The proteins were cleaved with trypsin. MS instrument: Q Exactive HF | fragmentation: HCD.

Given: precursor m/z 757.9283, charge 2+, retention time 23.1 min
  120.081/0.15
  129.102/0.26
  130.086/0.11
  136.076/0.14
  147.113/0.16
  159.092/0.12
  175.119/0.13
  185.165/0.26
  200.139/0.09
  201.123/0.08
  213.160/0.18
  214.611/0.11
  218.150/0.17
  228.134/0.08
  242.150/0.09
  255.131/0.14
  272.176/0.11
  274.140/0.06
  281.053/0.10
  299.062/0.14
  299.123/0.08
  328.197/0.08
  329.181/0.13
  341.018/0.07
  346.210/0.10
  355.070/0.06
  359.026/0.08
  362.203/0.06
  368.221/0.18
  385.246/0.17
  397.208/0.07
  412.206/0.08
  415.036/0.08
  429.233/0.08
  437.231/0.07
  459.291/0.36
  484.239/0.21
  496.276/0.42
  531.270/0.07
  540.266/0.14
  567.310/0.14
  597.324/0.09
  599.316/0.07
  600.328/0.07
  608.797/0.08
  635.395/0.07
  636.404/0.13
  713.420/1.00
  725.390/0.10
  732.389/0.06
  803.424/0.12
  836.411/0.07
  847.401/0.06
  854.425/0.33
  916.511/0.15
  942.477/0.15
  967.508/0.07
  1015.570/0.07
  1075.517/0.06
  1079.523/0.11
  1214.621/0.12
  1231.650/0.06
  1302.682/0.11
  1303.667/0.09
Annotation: y1 at 147.113; y3 at 362.203; y7 at 732.389; y8 at 803.424; y9 at 916.511; y10 at 1015.570; y12 at 1231.650; y13 at 1302.682; b2 at 213.160; b4 at 385.246; y1-H2O at 129.102; y1-NH3 at 130.086; y12-NH3 at 1214.621; a2 at 185.165
Candidate peptides: {"IVATDVLAEAVASQK": "99%"}
Mods: none
Elemental formula: C66H115N17O23
Error: +4.5 ppm
Share of listed intensity explained: 22%
Bonds covered: 9 of 14
Neutral mass: 1513.842 Da